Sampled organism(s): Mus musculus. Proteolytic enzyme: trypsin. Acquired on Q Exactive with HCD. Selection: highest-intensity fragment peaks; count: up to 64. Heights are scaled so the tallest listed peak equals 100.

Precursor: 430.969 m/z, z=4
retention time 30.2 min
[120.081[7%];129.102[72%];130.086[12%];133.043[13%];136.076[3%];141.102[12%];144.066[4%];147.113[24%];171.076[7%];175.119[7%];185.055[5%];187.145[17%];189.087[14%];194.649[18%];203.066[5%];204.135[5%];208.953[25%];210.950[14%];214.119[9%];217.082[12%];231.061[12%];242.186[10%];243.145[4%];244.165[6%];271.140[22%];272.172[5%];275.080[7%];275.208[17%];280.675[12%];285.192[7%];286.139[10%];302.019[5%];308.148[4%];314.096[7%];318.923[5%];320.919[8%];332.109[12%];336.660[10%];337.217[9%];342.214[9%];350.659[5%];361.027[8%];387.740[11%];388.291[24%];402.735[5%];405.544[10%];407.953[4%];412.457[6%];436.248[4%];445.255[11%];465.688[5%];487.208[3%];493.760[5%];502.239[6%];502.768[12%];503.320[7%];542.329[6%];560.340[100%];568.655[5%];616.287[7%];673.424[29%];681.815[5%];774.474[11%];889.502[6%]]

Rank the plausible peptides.
VK[GG]C[Carbamidomethyl]NTDDTIGDLKK, firm, 99%

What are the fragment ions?
129.102: y1-H2O | 130.086: y1-NH3 | 133.043: immonium C(cam) | 147.113: y1 | 189.087: internal TD-CO | 194.649: y3^2+ | 203.066: internal DD-CO | 217.082: internal TD | 231.061: internal DD | 242.186: internal LK | 275.080: internal C[Carbamidomethyl]N | 275.208: y2 | 280.675: y5^2+ | 286.139: internal IGD | 314.096: internal TDD-H2O | 332.109: internal TDD | 337.217: y6^2+ | 342.214: b2 | 350.659: b5-NH3^2+ | 387.740: y7^2+ | 388.291: y3 | 436.248: y8-H2O^2+ | 445.255: y8^2+ | 465.688: b7-NH3^2+ | 493.760: y9-H2O^2+ | 502.239: b3 | 502.768: y9^2+ | 503.320: y4 | 542.329: y5-H2O | 560.340: y5 | 616.287: b4 | 673.424: y6 | 681.815: y12-NH3^2+ | 774.474: y7 | 889.502: y8